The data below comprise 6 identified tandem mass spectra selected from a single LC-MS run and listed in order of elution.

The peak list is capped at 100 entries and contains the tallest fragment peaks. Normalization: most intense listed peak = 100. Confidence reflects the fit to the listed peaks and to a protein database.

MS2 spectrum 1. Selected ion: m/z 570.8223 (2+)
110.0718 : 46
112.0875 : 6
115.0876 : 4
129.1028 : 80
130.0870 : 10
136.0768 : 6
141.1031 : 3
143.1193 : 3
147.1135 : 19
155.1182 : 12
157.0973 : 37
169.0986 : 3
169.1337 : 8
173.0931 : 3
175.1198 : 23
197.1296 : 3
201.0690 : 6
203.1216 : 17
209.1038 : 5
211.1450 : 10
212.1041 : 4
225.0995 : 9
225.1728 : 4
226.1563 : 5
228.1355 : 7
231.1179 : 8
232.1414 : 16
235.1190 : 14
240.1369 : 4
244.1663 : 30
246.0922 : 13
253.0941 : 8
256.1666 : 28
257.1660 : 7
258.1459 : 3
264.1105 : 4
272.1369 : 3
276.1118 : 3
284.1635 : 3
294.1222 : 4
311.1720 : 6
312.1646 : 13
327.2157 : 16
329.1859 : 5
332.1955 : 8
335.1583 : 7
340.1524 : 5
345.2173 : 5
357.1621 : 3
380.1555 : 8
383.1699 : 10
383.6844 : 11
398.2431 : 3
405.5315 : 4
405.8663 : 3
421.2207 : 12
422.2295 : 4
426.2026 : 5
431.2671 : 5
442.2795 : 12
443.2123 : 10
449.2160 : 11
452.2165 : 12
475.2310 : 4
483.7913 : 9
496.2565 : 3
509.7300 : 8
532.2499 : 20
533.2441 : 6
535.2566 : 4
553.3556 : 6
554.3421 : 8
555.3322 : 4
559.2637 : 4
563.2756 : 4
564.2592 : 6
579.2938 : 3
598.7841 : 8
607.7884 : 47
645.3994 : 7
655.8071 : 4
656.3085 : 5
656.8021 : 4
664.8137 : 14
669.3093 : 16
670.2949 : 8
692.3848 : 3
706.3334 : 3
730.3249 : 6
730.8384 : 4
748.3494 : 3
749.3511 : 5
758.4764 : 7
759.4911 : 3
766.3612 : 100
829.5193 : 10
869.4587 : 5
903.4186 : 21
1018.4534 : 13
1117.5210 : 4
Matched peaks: 147.1135 (y1 +K), 332.1955 (y3 +GQ), 431.2671 (y4 +V), 645.3994 (y6 +TI), 758.4764 (y7 +I), 829.5193 (y8 +A), 483.7913 (y9(2+) +H), 383.1699 (b4), 496.2565 (b5 +I), 129.1028 (y1-18), 130.0870 (y1-17), 258.1459 (y2-17), 294.1222 (b3-18), 579.2938 (b6-18), 692.3848 (b7-18), 110.0718 (imm. H)
Top hit: SSHAITIVGQK (prob. 90%)
Cleavages seen: 7 of 10 | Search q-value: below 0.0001 | Order not shown by the fragments: T6-I7, G9-Q10

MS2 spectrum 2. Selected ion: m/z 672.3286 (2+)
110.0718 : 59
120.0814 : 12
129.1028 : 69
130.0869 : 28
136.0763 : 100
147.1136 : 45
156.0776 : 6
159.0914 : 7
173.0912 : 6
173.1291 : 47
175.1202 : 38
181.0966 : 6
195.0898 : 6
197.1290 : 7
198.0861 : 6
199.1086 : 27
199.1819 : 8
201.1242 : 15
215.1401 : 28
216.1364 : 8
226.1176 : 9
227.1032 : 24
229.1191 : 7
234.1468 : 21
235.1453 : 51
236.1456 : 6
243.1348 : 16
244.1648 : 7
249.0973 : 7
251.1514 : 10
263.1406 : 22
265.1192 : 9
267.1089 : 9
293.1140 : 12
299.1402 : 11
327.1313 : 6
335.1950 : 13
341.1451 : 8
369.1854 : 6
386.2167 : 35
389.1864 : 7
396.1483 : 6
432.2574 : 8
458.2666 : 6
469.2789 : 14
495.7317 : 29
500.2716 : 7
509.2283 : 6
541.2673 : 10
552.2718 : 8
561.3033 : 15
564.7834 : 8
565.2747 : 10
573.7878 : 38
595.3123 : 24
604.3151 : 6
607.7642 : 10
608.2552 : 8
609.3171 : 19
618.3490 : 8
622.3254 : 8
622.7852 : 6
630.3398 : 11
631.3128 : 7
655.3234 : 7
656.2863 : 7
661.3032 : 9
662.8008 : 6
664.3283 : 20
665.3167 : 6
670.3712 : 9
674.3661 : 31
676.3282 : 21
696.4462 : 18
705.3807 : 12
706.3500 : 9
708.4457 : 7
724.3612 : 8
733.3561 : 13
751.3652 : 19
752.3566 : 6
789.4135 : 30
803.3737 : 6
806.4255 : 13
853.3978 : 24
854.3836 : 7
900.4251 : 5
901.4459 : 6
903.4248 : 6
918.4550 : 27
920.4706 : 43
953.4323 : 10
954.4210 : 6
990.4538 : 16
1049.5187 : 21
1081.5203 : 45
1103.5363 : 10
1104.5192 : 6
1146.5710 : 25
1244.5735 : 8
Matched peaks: 147.1136 (y1 +K), 432.2574 (y3 +ER), 561.3033 (y4 +E), 676.3282 (y5 +D), 789.4135 (y6 +L), 918.4550 (y7 +E), 1081.5203 (y8 +Y), 541.2673 (y8(2+)), 1244.5735 (y9 +Y), 263.1406 (b2 +VY), 129.1028 (y1-18), 130.0869 (y1-17), 235.1453 (a2), 136.0763 (imm. Y)
Top hit: VYYELDEERK (prob. 99%)
Cleavages seen: 8 of 9 | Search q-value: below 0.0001 | Order not shown by the fragments: E8-R9

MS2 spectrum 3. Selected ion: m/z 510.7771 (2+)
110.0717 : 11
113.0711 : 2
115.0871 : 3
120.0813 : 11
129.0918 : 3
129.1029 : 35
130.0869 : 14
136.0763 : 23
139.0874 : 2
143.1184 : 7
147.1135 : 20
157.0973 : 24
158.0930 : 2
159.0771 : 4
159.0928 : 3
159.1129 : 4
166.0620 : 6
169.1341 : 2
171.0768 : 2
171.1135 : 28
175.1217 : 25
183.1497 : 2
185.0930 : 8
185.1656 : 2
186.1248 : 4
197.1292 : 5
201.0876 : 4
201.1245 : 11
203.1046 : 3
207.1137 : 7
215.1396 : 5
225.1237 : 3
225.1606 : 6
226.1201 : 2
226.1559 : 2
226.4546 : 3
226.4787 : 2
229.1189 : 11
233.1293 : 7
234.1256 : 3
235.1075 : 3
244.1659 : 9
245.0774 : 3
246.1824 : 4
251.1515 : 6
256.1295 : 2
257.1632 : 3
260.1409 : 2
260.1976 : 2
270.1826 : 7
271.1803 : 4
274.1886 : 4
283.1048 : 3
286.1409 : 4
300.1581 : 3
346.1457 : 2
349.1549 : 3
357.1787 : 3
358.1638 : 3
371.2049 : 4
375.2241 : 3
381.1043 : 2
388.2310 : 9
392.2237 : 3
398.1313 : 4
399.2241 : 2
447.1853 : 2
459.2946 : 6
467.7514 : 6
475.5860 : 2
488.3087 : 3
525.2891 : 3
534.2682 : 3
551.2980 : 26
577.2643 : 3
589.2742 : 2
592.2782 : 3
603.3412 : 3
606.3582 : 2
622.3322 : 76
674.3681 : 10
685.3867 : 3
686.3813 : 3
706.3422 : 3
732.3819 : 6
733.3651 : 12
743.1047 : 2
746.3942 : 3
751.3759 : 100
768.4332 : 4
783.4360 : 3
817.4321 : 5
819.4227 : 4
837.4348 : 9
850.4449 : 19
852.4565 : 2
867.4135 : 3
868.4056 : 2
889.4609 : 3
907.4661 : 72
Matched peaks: 175.1217 (y1 +R), 274.1886 (y2 +V), 388.2310 (y3 +N), 551.2980 (y4 +Y), 622.3322 (y5 +A), 751.3759 (y6 +E), 850.4449 (y7 +V), 907.4661 (y8 +G), 171.1135 (b2 +LG), 270.1826 (b3 +V), 399.2241 (b4 +E), 158.0930 (y1-17), 257.1632 (y2-17), 371.2049 (y3-17), 534.2682 (y4-17), 733.3651 (y6-18), 889.4609 (y8-18), 143.1184 (a2), 129.1029 (int GV-28), 157.0973 (int GV), 201.0876 (int EA), 201.1245 (int VE-28), 207.1137 (int AY-28), 229.1189 (int VE), 235.1075 (int AY), 286.1409 (int GVE), 300.1581 (int VEA), 349.1549 (int AYN), 357.1787 (int GVEA), 136.0763 (imm. Y)
Top hit: LGVEAYNVR (prob. 99%)
Cleavages seen: 8 of 8 | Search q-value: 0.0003 | Order not shown by the fragments: none

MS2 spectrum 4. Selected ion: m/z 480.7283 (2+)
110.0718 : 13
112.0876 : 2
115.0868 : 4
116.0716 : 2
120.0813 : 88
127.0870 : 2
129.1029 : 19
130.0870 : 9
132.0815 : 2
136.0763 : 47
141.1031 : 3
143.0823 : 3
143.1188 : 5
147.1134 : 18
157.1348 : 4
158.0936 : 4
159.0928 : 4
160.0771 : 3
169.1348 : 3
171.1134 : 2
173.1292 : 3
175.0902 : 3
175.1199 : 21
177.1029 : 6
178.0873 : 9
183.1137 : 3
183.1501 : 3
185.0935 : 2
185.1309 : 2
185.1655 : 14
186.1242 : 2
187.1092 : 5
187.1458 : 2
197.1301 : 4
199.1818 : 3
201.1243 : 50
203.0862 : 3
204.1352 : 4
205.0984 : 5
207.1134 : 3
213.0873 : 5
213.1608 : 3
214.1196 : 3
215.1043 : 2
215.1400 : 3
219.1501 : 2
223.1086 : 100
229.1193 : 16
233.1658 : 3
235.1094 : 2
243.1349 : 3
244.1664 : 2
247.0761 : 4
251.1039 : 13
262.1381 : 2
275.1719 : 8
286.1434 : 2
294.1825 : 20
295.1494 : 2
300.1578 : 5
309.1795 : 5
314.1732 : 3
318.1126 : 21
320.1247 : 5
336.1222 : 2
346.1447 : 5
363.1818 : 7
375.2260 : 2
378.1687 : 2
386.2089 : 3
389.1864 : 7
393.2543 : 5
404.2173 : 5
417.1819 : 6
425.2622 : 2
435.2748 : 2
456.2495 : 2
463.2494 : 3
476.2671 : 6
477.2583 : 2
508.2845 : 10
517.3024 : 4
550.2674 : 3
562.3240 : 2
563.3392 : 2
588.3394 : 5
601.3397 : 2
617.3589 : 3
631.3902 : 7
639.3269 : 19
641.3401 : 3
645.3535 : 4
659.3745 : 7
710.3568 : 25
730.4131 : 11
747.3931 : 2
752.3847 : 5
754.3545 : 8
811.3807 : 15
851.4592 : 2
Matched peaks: 147.1134 (y1 +K), 294.1825 (y2 +F), 393.2543 (y3 +V), 508.2845 (y4 +D), 710.3568 (y6 +AM), 251.1039 (b2 +SY), 129.1029 (y1-18), 130.0870 (y1-17), 223.1086 (a2), 175.0902 (int AM-28), 187.1092 (int DV-28), 203.0862 (int AM), 207.1134 (int YA-28), 215.1043 (int DV), 235.1094 (int YA), 247.0761 (int MD), 318.1126 (int AMD), 346.1447 (int MDV), 417.1819 (int AMDV), 120.0813 (imm. F), 136.0763 (imm. Y)
Top hit: SYAMDVFK (prob. 99%)
Cleavages seen: 5 of 7 | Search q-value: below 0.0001 | Order not shown by the fragments: S1-Y2, A3-M4
Likely interfering peptide: DLAAAIEAGK, 2+, precursor 479.76. Ions: 204.1352 (y2), 229.1193 (b2), 275.1719 (y3), 300.1578 (b3), 404.2173 (y4), 517.3024 (y5), 588.3394 (y6), 659.3745 (y7), 730.4131 (y8)

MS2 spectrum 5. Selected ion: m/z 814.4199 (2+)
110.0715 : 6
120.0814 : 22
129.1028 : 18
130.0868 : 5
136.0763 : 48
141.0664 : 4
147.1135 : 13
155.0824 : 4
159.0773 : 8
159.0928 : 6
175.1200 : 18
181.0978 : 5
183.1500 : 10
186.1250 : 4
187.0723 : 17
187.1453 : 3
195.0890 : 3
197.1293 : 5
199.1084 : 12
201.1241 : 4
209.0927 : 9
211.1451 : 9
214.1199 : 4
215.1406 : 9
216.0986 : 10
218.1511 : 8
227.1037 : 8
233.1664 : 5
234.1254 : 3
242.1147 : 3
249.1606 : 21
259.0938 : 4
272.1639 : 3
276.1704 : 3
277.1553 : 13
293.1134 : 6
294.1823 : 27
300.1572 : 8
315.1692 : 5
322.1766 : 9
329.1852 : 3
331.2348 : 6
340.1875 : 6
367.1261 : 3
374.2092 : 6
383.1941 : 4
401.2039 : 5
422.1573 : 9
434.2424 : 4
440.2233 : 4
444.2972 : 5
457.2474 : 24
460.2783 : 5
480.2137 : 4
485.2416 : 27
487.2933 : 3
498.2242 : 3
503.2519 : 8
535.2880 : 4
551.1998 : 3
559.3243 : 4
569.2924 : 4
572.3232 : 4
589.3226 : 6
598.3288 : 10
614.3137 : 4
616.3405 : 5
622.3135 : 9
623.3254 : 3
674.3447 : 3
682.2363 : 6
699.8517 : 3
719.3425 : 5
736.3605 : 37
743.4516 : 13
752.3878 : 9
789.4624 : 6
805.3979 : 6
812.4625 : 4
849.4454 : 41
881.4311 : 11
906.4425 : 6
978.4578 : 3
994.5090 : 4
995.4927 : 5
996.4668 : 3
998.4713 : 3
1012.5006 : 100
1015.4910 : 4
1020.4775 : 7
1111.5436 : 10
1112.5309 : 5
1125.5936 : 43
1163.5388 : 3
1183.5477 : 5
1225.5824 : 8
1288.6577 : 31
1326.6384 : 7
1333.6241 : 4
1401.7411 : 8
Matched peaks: 175.1200 (y1 +R), 276.1704 (y2 +T), 535.2880 (y5 +TGT), 622.3135 (y6 +S), 736.3605 (y7 +N), 849.4454 (y8 +I), 1012.5006 (y9 +Y), 1125.5936 (y10 +L), 1288.6577 (y11 +Y), 1401.7411 (y12 +I), 227.1037 (b2 +EP), 340.1875 (b3 +I), 503.2519 (b4 +Y), 616.3405 (b5 +L), 209.0927 (b2-18), 322.1766 (b3-18), 485.2416 (b4-18), 598.3288 (b5-18), 199.1084 (a2), 141.0664 (int TG-18), 159.0773 (int TG), 183.1500 (int PI-28), 211.1451 (int PI), 249.1606 (int IY-28), 277.1553 (int IY), 315.1692 (int INS), 374.2092 (int PIY), 487.2933 (int PIYL), 136.0763 (imm. Y)
Top hit: EPIYLYINSTGTTR (prob. 99%)
Cleavages seen: 10 of 13 | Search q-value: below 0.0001 | Order not shown by the fragments: E1-P2, T10-T12

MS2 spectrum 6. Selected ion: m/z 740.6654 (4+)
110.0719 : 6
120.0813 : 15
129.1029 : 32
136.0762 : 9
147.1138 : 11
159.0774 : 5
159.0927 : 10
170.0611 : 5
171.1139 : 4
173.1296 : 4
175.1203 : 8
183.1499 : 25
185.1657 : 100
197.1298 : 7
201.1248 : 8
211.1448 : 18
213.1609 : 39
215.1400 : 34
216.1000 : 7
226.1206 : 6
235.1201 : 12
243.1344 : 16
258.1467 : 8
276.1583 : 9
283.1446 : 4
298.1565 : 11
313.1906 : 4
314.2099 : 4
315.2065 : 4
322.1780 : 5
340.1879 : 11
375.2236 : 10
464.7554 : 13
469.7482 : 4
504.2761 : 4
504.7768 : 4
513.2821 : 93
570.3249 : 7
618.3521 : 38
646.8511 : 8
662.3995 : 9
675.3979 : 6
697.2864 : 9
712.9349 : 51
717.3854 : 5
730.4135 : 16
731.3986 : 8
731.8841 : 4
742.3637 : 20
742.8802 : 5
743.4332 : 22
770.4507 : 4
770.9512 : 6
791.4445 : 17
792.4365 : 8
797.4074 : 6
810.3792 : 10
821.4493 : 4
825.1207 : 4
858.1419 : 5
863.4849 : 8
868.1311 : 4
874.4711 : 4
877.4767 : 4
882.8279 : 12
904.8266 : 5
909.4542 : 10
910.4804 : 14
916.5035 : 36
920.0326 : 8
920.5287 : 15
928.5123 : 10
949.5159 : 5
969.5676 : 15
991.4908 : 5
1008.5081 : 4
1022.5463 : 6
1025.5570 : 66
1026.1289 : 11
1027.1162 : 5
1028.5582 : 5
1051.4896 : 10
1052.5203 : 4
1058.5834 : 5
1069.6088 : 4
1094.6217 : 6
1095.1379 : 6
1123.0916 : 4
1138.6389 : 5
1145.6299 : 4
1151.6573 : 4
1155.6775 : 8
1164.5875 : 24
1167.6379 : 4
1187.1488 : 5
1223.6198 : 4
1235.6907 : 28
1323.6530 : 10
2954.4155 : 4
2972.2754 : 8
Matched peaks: 147.1138 (y1 +K), 276.1583 (y2 +E), 375.2236 (y3 +V), 1155.6775 (y11), 712.9349 (y13(2+) +LR), 770.4507 (y14(2+) +D), 863.4849 (y15(2+) +W), 920.0326 (y16(2+) +L), 969.5676 (y17(2+) +V), 1026.1289 (y18(2+) +L), 1094.6217 (y19(2+) +H), 1151.6573 (y20(2+) +N), 882.8279 (y24(3+)), 916.5035 (y25(3+) +T), 949.5159 (y26(3+) +V), 213.1609 (b2 +LV), 314.2099 (b3 +T), 909.4542 (b9), 1022.5463 (b10 +L), 129.1029 (y1-18), 258.1467 (y2-18), 928.5123 (y9-17), 464.7554 (y9-17(2+)), 1138.6389 (y11-17), 185.1657 (a2), 216.1000 (int TGG), 110.0719 (imm. H), 159.0927 (imm. W), 770.9512 (y14(2+) 13C), 920.5287 (y16(2+) 13C)
Top hit: LVTGGTENHLVLWDLRPLGLTGNKVEK (prob. 99%)
Cleavages seen: 15 of 26 | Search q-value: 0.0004 | Order not shown by the fragments: G4-E7, L15-R16, P17-K24
Likely interfering peptide: EIPLPHEFILNR, 2+, precursor 739.41. Ions: 175.1203 (y1), 243.1344 (b2), 340.1879 (b3), 662.3995 (y5), 791.4445 (y6), 1025.5570 (y8), 1235.6907 (y10)

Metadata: Peptides were produced with trypsin as the protease. Fragmentation = HCD.